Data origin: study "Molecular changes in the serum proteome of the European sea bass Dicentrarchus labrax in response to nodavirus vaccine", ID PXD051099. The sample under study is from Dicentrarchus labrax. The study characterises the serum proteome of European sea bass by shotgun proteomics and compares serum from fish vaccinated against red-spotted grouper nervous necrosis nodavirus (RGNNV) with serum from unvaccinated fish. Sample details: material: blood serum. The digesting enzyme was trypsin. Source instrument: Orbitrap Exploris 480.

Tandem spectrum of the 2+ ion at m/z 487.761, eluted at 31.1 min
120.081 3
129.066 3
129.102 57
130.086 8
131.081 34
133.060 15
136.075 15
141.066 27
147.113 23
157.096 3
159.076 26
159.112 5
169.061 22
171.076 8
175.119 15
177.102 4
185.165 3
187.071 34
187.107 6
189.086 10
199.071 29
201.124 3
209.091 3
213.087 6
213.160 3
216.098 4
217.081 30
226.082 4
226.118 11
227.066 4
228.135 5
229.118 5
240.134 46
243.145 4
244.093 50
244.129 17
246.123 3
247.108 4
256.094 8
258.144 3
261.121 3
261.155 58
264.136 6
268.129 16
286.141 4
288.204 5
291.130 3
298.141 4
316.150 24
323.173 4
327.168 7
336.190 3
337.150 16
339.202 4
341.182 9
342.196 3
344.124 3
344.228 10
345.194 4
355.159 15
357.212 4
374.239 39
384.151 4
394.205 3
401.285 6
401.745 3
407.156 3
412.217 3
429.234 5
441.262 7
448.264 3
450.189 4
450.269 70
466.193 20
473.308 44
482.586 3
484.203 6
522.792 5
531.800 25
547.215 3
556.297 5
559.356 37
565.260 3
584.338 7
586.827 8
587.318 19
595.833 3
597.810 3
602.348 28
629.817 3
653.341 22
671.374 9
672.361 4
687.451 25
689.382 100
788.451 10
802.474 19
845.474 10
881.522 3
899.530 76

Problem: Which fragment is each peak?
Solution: 689.382 = y(6) | 261.155 = y(2) | 129.102 = y(1)-H2O | 473.308 = y(4) | 374.239 = y(3) | 187.071 = b(2) | 602.348 = y(5) | 159.076 = a(2) | 316.150 = internal VSE | 147.113 = y(1) | 169.061 = b(2)-H2O | 244.129 = y(2)-NH3 | 268.129 = b(3)-H2O | 355.159 = b(4)-H2O | 788.451 = y(7) | 845.474 = y(8) | 671.374 = y(6)-H2O | 130.086 = y(1)-NH3 | 584.338 = y(5)-H2O | 484.203 = b(5)-H2O | 429.234 = internal SEVL | 357.212 = y(3)-NH3 | 672.361 = y(6)-NH3 | 286.141 = b(3) | 243.145 = y(2)-H2O | 345.194 = y(6)^2 | 298.141 = internal VSE-H2O | 258.144 = a(3) | 336.190 = y(6)-H2O^2

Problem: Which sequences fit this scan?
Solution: EGVSEVLNK (prob. 0.99)
Probably mixed in: GTDQYPDKASIIR, charge 3, m/z 488.59; its peaks: 175.119 = y(1) | 288.204 = y(2) | 401.285 = y(3) | 559.356 = y(5) | 687.451 = y(6) | 802.474 = y(7) | 899.530 = y(8)